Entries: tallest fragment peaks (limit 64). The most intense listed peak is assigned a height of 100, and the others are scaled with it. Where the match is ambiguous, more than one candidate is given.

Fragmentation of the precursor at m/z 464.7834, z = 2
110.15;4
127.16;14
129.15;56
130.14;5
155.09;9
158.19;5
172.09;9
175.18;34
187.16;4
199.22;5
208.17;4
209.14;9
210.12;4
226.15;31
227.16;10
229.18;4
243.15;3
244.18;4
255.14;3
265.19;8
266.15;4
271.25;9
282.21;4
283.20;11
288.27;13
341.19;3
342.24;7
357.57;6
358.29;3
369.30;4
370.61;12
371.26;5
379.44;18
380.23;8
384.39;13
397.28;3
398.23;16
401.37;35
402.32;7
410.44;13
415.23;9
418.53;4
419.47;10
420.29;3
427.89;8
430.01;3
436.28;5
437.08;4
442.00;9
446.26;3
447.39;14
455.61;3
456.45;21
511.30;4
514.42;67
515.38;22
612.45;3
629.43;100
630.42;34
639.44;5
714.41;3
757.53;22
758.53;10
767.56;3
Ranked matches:
  GNKDILIR, probability 0.99
Formula: C40H73N13O12
Monoisotopic mass: 927.5502 Da
Protein match: Long-chain-fatty acid-CoA ligase protein, putative (Tb11.02.2070, Q385W8)
Order not shown by the fragments: none
Peaks accounted for: b(2)-NH3 = 155.09; y(1)-NH3 = 158.19; b(2) = 172.09; y(1) = 175.18; y(2)-NH3 = 271.25; b(3)-H2O = 282.21; b(3)-NH3 = 283.20; y(2) = 288.27; y(6)²⁺ = 379.44; y(3)-NH3 = 384.39; b(4)-H2O = 397.28; b(4)-NH3 = 398.23; y(3) = 401.37; y(3) 13C = 402.32; b(4) = 415.23; y(7)²⁺ = 436.28; b(5)-NH3 = 511.30; y(4) = 514.42; y(4) 13C = 515.38; y(5)-NH3 = 612.45; y(5) = 629.43; y(5) 13C = 630.42; y(6) = 757.53; y(6) 13C = 758.53

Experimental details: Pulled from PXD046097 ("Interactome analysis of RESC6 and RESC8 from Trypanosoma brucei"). The sample was sourced from Trypanosoma brucei. Sample conditions: strain: procyclic form 29-13; material: mitochondrial extract; extract: streptavidin pulldown of biotinylated proteins; genotype: RESC6-TurboID, RESC14 RNAi. Digestion was done with trypsin. Spectra from Orbitrap Fusion Lumos, fragmentation method HCD. The fragment scans are low resolution (about ±0.5 m/z).